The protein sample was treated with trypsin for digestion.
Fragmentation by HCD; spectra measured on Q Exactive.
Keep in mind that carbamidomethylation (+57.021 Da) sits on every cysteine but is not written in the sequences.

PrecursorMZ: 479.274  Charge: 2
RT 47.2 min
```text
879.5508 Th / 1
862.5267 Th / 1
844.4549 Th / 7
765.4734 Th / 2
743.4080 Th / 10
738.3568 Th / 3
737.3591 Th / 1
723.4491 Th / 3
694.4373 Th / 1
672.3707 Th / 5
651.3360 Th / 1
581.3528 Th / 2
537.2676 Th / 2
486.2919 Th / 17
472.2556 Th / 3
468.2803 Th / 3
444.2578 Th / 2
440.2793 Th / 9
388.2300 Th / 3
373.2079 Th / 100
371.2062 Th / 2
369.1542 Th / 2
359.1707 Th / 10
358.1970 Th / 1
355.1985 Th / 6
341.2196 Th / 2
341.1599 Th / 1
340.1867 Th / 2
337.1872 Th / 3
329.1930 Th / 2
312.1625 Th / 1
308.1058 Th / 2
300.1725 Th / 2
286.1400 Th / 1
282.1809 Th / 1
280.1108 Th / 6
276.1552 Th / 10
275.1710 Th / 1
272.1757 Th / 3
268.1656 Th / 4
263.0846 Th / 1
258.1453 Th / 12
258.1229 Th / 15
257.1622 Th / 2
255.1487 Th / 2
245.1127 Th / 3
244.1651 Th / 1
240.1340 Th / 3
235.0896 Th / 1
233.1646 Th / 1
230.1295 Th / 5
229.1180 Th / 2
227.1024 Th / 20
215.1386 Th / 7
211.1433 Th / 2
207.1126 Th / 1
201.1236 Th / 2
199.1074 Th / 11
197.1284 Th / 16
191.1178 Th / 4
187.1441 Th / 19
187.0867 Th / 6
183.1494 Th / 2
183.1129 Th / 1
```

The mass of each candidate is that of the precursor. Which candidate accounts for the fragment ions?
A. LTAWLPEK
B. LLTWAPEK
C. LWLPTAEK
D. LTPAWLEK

Choice A, LTAWLPEK.

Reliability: 99%
Interpreted peaks: 183.1494 (LP-CO internal) | 187.1441 (a2) | 197.1284 (b2-H2O) | 199.1074 (PE-CO internal) | 211.1433 (LP internal) | 215.1386 (b2) | 227.1024 (PE internal) | 230.1295 (AW-CO internal) | 258.1229 (AW internal) | 258.1453 (y2-H2O) | 268.1656 (b3-H2O) | 272.1757 (WL-CO internal) | 276.1552 (y2) | 300.1725 (WL internal) | 340.1867 (LPE internal) | 341.1599 (TAW-H2O internal) | 355.1985 (y3-H2O) | 359.1707 (TAW internal) | 371.2062 (AWL internal) | 373.2079 (y3) | 444.2578 (a4) | 468.2803 (y4-H2O) | 472.2556 (b4) | 486.2919 (y4) | 672.3707 (y5) | 743.4080 (y6) | 844.4549 (y7)